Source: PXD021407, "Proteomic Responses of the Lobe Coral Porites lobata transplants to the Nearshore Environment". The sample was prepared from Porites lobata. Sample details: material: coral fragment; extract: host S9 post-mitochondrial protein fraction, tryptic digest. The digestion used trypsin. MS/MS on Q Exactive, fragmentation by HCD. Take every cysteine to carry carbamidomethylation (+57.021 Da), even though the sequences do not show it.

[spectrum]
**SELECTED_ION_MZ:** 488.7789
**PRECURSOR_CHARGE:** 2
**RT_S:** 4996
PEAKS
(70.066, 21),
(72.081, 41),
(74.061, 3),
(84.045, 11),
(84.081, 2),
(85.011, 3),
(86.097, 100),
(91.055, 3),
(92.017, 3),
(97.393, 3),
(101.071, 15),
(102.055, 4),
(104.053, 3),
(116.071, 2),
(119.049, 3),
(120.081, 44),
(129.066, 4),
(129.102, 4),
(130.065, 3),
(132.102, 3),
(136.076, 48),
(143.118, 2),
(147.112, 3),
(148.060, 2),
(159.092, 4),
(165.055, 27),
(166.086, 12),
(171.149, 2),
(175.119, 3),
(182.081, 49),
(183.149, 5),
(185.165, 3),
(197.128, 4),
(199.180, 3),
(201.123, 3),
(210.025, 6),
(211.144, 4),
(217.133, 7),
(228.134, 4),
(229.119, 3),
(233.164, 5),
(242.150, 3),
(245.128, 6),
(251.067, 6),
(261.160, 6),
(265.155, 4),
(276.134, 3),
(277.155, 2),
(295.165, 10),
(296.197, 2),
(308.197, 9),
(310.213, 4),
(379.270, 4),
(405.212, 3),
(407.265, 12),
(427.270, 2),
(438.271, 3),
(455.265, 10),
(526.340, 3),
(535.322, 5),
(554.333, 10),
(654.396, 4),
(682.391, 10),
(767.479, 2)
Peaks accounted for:
ion	m/z
y1 +Y	182.08
y2 +L	295.17
b2 +FP	245.13
b4 +PL	455.27
b5 +V	554.33
b6 +Q	682.39
y2-H2O	277.16
y3-H2O	405.21
a2	217.13
a4	427.27
a5	526.34
a6	654.40
int PL-CO	183.15
int PL	211.14
int VQ	228.13
int QL	242.15
int PPL	308.20
int PLV	310.21
int PPLV	407.27
int PLVQ	438.27
int PPLVQ	535.32
immonium P	70.07
immonium V	72.08
immonium Q-NH3	84.05
immonium L/I	86.10
immonium Q	101.07
immonium F	120.08
immonium Y	136.08
Putative peptide: FPPLVQLY [good]
PTMs: none
Source protein: Glutathione S-transferase (PLOB_00001231, A0ABN8Q1B5)
Protein's organism: Porites lobata
Observed mass: 975.543 Da
Cleavage: one end was not made by the enzyme
Order taken from the database: F1-P2, P3-L4